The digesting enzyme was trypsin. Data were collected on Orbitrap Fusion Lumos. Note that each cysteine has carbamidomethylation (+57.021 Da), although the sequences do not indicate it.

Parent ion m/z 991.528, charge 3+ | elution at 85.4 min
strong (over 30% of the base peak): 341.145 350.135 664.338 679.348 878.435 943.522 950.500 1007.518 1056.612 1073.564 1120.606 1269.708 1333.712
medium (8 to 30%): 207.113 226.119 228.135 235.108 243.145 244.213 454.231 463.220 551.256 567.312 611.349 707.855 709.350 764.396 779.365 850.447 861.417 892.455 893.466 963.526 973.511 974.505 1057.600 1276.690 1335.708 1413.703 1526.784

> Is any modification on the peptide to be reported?
Yes. Mods: oxidation on M27.

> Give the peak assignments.
679.348 y6; 893.466 y8 +TL; 950.500 y9 +G; 1007.518 y10 +G; 1120.606 y11 +I; 1276.690 y13 +GV; 1333.712 y14 +G; 235.108 b2 +SF; 350.135 b3 +D; 463.220 b4 +I; 1073.564 b10; 1413.703 b13 +PQD; 1526.784 b14 +L; 943.522 y10-CH4SO; 1056.612 y11-CH4SO; 207.113 a2; 226.119 PQ internal; 228.135 IN internal; 243.145 NK internal; 341.145 PQD internal; 454.231 LPQD internal; 567.312 PQDLI internal

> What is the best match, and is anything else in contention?
* SFDINKPGTLPQDLIGGVIGGTLSQGM[Oxidation]LK, almost certain, 99%